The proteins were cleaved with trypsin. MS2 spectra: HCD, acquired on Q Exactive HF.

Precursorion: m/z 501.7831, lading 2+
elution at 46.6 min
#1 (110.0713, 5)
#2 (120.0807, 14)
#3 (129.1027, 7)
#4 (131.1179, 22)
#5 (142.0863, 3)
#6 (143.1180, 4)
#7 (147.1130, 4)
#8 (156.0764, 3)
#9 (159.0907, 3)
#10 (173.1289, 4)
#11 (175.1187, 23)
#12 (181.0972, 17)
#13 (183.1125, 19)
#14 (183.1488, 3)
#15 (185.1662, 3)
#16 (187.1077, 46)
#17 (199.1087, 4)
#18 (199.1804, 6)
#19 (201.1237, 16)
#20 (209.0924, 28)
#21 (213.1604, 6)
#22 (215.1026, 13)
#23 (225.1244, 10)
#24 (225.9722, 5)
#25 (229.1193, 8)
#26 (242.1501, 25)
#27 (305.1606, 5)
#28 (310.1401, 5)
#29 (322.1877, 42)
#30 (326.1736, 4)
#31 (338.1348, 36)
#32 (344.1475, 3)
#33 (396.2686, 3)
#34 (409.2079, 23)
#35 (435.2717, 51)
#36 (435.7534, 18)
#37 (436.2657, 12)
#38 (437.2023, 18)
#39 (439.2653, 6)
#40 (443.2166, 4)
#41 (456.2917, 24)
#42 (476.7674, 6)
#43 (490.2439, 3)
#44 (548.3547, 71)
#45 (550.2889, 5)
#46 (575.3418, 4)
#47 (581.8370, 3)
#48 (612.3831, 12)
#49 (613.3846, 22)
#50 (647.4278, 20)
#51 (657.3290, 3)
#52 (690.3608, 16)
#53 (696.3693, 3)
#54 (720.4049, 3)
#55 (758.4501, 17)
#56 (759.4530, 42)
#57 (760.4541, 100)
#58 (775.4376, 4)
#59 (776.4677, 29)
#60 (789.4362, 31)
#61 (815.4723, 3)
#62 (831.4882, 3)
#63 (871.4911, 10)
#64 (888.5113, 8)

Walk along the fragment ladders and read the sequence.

Precursor (2+) at m/z 501.7831: neutral mass 1001.552 Da.

y ions, from the C-terminus, starting at water plus a proton (19.018):
y1 175.1187: +156.1009 = R
y2 322.1877: +147.0690 = F
y3 435.2717: +113.0840 = L/I
y4 548.3547: +113.0830 = L/I
y5 647.4278: +99.0731 = V
y6 776.4677: +129.0399 = E
Taking the last y ion from MH+ leaves 226.09 = a gap that could be E + P

Putting the steps together: (226.09 Da)EVLLFR. This is not a full sequence. Read L as L or I.

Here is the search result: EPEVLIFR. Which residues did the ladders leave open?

226.09 = EP (calculated 226.095)
The whole peptide comes to 1001.555 Da, against 1001.552 measured.

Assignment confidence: 99%
Peak labels:
mz,ion
175.1187,y(1)
322.1877,y(2)
435.2717,y(3)
548.3547,y(4)
647.4278,y(5)
776.4677,y(6)
305.1606,y(2)-NH3
758.4501,y(6)-H2O
209.0924,b(2)-H2O
338.1348,b(3)-H2O
437.2023,b(4)-H2O
550.2889,b(5)-H2O
199.1087,a(2)
185.1662,internal VL-CO
201.1237,internal EV-CO
213.1604,internal VL
229.1193,internal EV
326.1736,internal PEV
120.0807,immonium F